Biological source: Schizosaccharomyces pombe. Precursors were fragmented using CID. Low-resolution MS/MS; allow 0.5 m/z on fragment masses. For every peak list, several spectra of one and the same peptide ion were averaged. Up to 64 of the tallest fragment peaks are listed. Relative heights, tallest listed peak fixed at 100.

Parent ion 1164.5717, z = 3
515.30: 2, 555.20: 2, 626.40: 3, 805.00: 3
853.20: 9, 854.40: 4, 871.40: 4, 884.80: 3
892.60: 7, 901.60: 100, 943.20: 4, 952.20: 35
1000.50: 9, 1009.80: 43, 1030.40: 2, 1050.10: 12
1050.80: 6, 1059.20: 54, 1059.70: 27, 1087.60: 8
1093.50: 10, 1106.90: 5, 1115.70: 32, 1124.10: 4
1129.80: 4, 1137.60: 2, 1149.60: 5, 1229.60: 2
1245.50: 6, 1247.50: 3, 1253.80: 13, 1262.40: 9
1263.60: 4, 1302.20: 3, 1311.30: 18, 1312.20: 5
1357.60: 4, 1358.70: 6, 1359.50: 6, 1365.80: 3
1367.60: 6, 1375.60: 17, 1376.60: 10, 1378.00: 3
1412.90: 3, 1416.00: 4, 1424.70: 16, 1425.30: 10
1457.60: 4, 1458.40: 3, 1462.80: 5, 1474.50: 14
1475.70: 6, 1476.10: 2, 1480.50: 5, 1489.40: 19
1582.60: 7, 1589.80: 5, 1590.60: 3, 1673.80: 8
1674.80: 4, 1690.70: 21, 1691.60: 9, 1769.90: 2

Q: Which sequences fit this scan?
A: DVNWENLDYLIVDTPPGTSDEHLSLVQFFK
Assignment confidence: 99%

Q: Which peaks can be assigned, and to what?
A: 515.30 -> b_4+; 853.20 -> b_7-H2O+ or y_15++; 871.40 -> b_7+; 901.60 -> y_16++; 952.20 -> y_17++; 1000.50 -> y_18-H2O++; 1009.80 -> y_18++; 1050.10 -> y_19-H2O++; 1059.20 -> y_19++; 1093.50 -> y_28+++; 1115.70 -> y_20++; 1229.60 -> y_10-H2O+; 1253.80 -> y_22++; 1262.40 -> b_10+; 1263.60 -> b_10+ M+1; 1311.30 -> y_23++; 1357.60 -> b_11-H2O+; 1367.60 -> y_24++; 1375.60 -> b_11+; 1376.60 -> b_11+ M+1; 1412.90 -> b_25++; 1424.70 -> y_25++; 1457.60 -> b_12-NH3+; 1458.40 -> b_12-NH3+ M+1; 1474.50 -> b_12+; 1475.70 -> b_12+ M+1; 1489.40 -> y_26++; 1673.80 -> b_29++ or b_14-NH3+; 1690.70 -> b_14+; 1691.60 -> b_14+ M+1

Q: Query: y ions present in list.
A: y16, y17, y18, y19, y20, y22, y23, y24, y25, y26 and y28.

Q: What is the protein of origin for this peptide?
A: Cytosolic Fe-S cluster assembly factor nbp35 (nbp35, O94442), residues 165 to 194.

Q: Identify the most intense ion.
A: Peak at m/z 901.60, assigned y_16++: the last 16 residues (PPGTSDEHLSLVQFFK), charge 2+.